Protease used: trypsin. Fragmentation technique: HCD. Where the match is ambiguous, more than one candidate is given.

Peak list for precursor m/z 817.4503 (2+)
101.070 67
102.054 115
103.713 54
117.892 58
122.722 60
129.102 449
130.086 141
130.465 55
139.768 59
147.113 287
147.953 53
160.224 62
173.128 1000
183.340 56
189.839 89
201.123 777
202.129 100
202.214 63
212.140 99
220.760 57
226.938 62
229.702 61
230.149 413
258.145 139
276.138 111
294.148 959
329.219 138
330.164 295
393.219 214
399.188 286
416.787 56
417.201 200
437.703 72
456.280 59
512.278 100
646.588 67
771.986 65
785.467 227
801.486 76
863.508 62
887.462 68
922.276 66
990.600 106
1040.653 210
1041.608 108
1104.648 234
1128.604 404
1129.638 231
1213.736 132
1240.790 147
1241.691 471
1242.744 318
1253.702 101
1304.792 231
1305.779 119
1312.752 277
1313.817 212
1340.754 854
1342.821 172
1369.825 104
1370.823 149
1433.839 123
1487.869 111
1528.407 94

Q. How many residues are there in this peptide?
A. Its length is 14 residues.

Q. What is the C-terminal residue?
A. Lysine [K].

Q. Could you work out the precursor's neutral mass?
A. 1632.886 Da, from (m/z − 1.00728) × 2.

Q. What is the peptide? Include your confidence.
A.
1) SLESINSRLQLVM[Oxidation]K, high

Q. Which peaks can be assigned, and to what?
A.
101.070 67 imm Q
102.054 115 imm E
103.713 54 ?
117.892 58 ?
122.722 60 ?
129.102 449 y1-H2O
130.086 141 y1-NH3
130.465 55 ?
139.768 59 ?
147.113 287 y1
147.953 53 ?
160.224 62 ?
173.128 1000 a2
183.340 56 ?
189.839 89 ?
201.123 777 b2
202.129 100 b2 13C
202.214 63 ?
212.140 99 ?
220.760 57 ?
226.938 62 ?
229.702 61 ?
230.149 413 y2-CH4SO
258.145 139 ?
276.138 111 y2-H2O
294.148 959 y2
329.219 138 y3-CH4SO
330.164 295 b3
393.219 214 y3
399.188 286 b4-H2O
416.787 56 ?
417.201 200 b4
437.703 72 ?
456.280 59 ?
512.278 100 b5-H2O
646.588 67 ?
771.986 65 ?
785.467 227 ?
801.486 76 ?
863.508 62 ?
887.462 68 b8
922.276 66 ?
990.600 106 ?
1040.653 210 ?
1041.608 108 ?
1104.648 234 ?
1128.604 404 b10
1129.638 231 ?
1213.736 132 ?
1240.790 147 ?
1241.691 471 b11
1242.744 318 ?
1253.702 101 ?
1304.792 231 ?
1305.779 119 ?
1312.752 277 a12
1313.817 212 ?
1340.754 854 b12
1342.821 172 ?
1369.825 104 ?
1370.823 149 ?
1433.839 123 ?
1487.869 111 ?
1528.407 94 ?

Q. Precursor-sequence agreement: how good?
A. That is an error of -0.5 ppm, since the calculated m/z is 817.4507.